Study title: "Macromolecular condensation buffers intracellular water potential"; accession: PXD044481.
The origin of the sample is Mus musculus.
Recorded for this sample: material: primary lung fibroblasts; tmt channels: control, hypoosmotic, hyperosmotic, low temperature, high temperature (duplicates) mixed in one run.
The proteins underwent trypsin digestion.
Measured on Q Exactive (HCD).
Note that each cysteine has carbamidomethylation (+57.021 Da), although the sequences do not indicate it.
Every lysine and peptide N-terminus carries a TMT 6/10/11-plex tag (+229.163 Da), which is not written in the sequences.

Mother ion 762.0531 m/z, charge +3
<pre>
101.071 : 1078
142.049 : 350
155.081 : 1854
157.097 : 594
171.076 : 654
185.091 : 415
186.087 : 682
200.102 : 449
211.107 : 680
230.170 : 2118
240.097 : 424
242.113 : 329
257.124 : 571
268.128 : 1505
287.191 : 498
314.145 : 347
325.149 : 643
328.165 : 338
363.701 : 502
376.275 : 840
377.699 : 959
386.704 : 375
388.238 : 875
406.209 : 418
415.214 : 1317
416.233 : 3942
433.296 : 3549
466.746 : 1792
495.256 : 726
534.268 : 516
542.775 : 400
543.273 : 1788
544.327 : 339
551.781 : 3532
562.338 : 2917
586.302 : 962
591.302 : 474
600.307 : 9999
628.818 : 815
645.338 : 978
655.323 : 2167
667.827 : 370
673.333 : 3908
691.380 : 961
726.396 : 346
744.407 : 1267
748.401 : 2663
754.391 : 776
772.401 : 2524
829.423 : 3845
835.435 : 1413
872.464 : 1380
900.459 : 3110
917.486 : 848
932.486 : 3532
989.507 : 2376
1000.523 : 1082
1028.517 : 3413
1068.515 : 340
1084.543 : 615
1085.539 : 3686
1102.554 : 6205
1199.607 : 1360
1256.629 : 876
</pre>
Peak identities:
y1 376.275
y2 433.296
y3 562.338
y4 691.380
y5 748.401
y6 835.435
y7 932.486
y7²⁺ 466.746
y8 989.507
y8²⁺ 495.256
y9 1102.554
y9²⁺ 551.781
y10 1199.607
y10²⁺ 600.307
y11 1256.629
y11²⁺ 628.818
b1 287.191
b2 416.233
b4 586.302
b5 673.333
b6 772.401
b7 829.423
b8 900.459
b9 1028.517
b10 1085.539
y3-H2O 544.327
y9-H2O 1084.543
y9-H2O²⁺ 542.775
y10-H2O²⁺ 591.302
b5-H2O 655.323
b6-H2O 754.391
b10-NH3 1068.515
a2 388.238
a5 645.338
a6 744.407
a8 872.464
a9 1000.523
internal GP 155.081
internal VG 157.097
internal P[Oxidation]G 171.076
internal PS 185.091
internal QG 186.087
internal AQ 200.102
internal PP[Oxidation] 211.107
internal GPS 242.113
internal GAQ 257.124
internal GPP[Oxidation] 268.128
internal GAQG 314.145
internal GPP[Oxidation]G 325.149
immonium Q 101.071
whole tag 230.170
Call: GEP[Oxidation]GSVGAQGPP[Oxidation]GPSGEEGK 0.75